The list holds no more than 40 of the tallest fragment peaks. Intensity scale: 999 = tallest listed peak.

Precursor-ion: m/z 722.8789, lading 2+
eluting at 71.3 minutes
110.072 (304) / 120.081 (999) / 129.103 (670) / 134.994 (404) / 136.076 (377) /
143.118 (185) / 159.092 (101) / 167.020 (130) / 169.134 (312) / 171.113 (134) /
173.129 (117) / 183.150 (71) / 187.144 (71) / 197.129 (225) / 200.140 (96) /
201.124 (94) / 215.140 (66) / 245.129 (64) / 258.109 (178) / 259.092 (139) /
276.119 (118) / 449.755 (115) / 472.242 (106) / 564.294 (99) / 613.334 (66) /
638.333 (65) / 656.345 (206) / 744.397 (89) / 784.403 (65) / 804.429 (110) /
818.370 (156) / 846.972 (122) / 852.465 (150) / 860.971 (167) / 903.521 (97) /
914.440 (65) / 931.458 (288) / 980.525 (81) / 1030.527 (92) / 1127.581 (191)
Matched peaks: 276.119 y2, 472.242 y4, 818.370 y7, 931.458 y8, 1030.527 y9, 1127.581 y10, 564.294 y10++, 171.113 b2, 258.109 y2-H2O, 259.092 y2-NH3, 914.440 y8-NH3, 143.118 a2, 656.345 internal-PVLCKD, 120.081 imm. F
Top candidate: GIFPVLCKDPVQE
ID confidence: confident
Monoisotopic mass: 1443.7432 Da
Precursor error: +0.0 ppm
Explained intensity: 41%
Source protein: Pyruvate kinase PKM (PKM, P14618)
Neutral mass: 1443.743 Da

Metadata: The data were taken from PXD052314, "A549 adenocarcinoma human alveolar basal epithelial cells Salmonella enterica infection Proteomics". The study's record names Escherichia coli and Homo sapiens. The sample: strain: A549; material: cells. The analysis was done without digesting the sample with a protease. Setup: Orbitrap Exploris 480, HCD.